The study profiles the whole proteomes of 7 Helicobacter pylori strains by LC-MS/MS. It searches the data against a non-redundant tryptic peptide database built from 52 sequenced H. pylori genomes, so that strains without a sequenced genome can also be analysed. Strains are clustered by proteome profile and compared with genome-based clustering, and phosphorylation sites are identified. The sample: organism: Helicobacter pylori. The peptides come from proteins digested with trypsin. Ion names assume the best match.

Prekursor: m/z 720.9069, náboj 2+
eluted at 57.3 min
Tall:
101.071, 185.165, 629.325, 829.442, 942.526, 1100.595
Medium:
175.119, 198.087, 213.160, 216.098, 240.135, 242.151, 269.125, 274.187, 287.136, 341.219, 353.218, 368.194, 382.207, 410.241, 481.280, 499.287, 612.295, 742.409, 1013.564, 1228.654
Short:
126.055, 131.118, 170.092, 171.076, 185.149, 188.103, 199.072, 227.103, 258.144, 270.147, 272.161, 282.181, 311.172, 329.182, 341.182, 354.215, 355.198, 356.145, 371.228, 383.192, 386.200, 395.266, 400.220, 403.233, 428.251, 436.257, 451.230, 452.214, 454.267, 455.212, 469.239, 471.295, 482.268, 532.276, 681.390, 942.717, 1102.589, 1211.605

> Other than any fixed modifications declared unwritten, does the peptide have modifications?
No.

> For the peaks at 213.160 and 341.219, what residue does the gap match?
Gap 128.059: glutamine (Q), residue mass 128.059.

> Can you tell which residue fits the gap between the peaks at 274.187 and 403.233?
Spacing 129.046 -> glutamate (E), residue mass 129.043.

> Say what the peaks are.
629.33 → y5
829.44 → y7
942.53 → y8
185.17 → a2
101.07 → imm(Q)
1100.60 → y10
213.16 → b2
1013.56 → y9
274.19 → y2
742.41 → y6
341.22 → b3
216.10 → QS internal
1228.65 → y11
269.13 → QSA-H2O internal
242.15 → IQ internal
612.30 → y5-NH3
481.28 → b5-H2O
198.09 → QS-H2O internal
287.14 → QSA internal
175.12 → y1
499.29 → b5
410.24 → b4-H2O
403.23 → y3
400.22 → IQSA internal
386.20 → y3-NH3
428.25 → b4
681.39 → b7-H2O
356.15 → PEE internal
272.16 → SAI internal
188.10 → QS-CO internal
455.21 → PEEV internal
471.30 → a5
329.18 → IQS internal
227.10 → PE internal
311.17 → IQS-H2O internal
532.28 → y4

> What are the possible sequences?
VIQSAISIPEEVR
How sure: very high, 99%